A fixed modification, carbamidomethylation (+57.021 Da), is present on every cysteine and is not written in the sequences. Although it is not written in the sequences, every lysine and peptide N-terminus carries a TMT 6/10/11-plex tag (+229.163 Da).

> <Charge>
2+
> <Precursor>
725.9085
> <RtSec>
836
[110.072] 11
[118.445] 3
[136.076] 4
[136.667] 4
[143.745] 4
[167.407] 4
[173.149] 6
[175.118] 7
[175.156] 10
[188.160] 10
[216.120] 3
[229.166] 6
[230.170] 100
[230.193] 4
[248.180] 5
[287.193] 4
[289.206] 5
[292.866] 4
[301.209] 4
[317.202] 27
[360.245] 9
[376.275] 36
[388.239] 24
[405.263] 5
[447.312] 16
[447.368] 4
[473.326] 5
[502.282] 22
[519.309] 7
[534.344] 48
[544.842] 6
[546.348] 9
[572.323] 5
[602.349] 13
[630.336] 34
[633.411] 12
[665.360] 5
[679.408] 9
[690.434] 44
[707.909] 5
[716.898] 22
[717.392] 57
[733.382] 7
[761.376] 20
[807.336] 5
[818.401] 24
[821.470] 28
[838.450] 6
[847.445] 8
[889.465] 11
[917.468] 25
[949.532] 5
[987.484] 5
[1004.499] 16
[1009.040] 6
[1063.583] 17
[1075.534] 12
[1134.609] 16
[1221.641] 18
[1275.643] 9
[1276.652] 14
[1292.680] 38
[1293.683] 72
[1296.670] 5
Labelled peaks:
mz,ion
230.17,intact tag
289.21,a1
317.20,b1
360.25,a2
376.28,y1
388.24,b2
447.31,y2
502.28,b3
534.34,y3
630.34,b4
633.41,y4
690.43,y5
716.90,parent-H2O^2
717.39,parent-NH3^2
733.38,a5
761.38,b5
818.40,b6
821.47,y6
917.47,b7
949.53,y7
1004.50,b8
1063.58,y8
1075.53,b9
1134.61,y9
Candidates:
1) SANQMGVSAK (99%)
Chemical formula: C55[13C]8H109N15[15N]2O19S | Explained intensity: 63% | Backbone bonds with an ion: 9 of 9 | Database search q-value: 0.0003 | Source protein: Mediator complex subunit 27 (MED27, A0A8V1AGC1) | Position in protein: 169-178 | Taxon: Gallus gallus

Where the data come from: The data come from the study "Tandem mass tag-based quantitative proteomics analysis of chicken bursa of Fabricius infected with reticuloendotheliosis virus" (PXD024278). Derived from Gallus gallus. Sample conditions: strain: specific-pathogen-free chicken; material: bursa of Fabricius; fraction: 8. Protease for the digest: trypsin. The measurements used Q Exactive Plus as the mass spectrometer and HCD for fragmentation.